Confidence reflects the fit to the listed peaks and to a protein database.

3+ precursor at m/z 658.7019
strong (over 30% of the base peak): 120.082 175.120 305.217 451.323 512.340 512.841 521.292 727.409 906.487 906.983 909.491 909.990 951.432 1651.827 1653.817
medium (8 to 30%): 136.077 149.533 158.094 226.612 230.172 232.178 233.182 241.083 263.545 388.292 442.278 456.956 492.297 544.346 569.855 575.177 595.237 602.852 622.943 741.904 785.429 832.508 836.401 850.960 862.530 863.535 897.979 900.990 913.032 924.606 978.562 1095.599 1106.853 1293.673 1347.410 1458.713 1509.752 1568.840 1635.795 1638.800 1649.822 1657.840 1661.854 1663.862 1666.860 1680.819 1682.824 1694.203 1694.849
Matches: {"[TMTpro]-TDEADDVK[TMTpro]FAVR": "99%"}
Mods: a TMTpro tag on the N-terminus and a TMTpro tag on K8
Calculated mass: 1973.0715 Da
Mass error: +6.3 ppm
Matched intensity: 30%
Bond coverage: 8 of 11
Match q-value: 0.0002
Taxon: Mus musculus
Order taken from the database: E3-D5, F9-A10
Fragment matches: 120.082 imm. F; 158.094 y1-NH3; 175.120 y1; 305.217 cleaved tag; 492.297 y4; 512.340 y6^2; 512.841 y6^2 13C; 521.292 b2; 569.855 y7^2; 727.409 y10^2; 741.904 b8^2; 836.401 b5; 850.960 b10^2; 924.606 y5; 951.432 b6; 1568.840 y11

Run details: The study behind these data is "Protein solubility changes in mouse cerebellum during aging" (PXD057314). The sample analysed here came from Mus musculus. Sample details: run type: fraction series; material: cerebellum; fraction: 54. The sample was digested using trypsin. The mass spectrometer used was Orbitrap Exploris 480, with HCD as the fragmentation method.